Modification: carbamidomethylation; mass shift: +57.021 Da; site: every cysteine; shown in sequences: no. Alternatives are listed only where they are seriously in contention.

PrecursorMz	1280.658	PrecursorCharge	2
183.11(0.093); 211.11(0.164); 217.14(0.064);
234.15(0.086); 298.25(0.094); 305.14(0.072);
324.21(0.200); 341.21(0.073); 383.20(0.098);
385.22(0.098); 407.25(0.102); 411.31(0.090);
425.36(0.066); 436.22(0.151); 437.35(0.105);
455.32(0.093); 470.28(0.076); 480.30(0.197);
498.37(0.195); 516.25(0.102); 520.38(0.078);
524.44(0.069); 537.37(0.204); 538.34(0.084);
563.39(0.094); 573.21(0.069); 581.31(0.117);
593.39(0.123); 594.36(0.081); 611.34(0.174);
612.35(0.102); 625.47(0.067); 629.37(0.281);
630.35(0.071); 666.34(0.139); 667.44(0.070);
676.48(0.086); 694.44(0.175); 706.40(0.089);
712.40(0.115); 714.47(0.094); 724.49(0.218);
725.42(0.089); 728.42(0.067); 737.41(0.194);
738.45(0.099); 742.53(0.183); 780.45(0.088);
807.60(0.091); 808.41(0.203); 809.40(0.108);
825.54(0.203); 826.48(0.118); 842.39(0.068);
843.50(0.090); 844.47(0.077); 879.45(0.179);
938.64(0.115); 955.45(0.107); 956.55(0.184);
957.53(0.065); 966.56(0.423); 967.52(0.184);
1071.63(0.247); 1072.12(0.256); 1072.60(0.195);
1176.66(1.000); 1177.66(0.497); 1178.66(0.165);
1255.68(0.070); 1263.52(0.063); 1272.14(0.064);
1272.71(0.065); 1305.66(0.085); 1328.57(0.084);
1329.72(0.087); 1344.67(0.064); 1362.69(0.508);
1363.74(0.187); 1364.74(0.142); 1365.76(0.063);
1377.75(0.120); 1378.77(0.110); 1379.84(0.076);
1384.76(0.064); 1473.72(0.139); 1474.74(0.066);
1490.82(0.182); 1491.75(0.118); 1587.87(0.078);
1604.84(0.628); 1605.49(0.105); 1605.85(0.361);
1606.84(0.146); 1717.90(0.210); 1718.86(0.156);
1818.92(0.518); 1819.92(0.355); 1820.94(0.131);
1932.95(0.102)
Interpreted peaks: 234.15 y2 +SK | 305.14 y3 +A | 436.22 y4 +M | 537.37 y5 +T | 666.34 y6 +E | 737.41 y7 +A | 808.41 y8 +A | 879.45 y9 +A | 966.56 y10 +S | 1176.66 y12 +PI | 1305.66 y13 +E | 1362.69 y14 +G | 1490.82 y15 +Q | 1604.84 y16 +N | 1717.90 y17 +I | 1818.92 y18 +T | 1071.63 y21++ +PLI | 516.25 b5 | 629.37 b6 +L | 742.53 b7 +I | 843.50 b8 +T | 956.55 b9 +I | 1255.68 b12 +NQG | 1384.76 b13 +E | 520.38 y5-NH3 | 1344.67 y14-H2O | 1473.72 y15-NH3 | 1587.87 y16-NH3 | 498.37 b5-H2O | 611.34 b6-H2O | 724.49 b7-H2O | 825.54 b8-H2O | 938.64 b9-H2O | 714.47 a7 | 538.34 y5 iso1 | 630.35 b6 iso1 | 667.44 y6 iso1 | 725.42 b7-H2O iso1 | 738.45 y7 iso1 | 809.40 y8 iso1 | 826.48 b8-H2O iso1 | 957.53 b9 iso1 | 967.52 y10 iso1 | 1177.66 y12 iso1 | 1363.74 y14 iso1 | 1474.74 y15-NH3 iso1 | 1491.75 y15 iso1 | 1718.86 y17 iso1 | 1819.92 y18 iso1
Likeliest peptide: IMSSPLITINQGEPISAAAETMASK
Reliability: confident
Modified residues: none | Calculated monoisotopic mass: 2559.2924 Da | Intensity explained: 63% | Taxon: Nitrosopumilus maritimus

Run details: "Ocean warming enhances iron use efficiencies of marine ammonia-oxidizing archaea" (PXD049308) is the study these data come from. Material from Nitrosopumilus maritimus SCM1 was analysed. Sample conditions: strain: SCM1; material: whole cells; medium: trace metal clean medium with 1 mM ammonia. The digest was prepared with trypsin. Acquisition was done on Orbitrap Fusion. Low-resolution MS/MS; allow 0.5 m/z on fragment masses.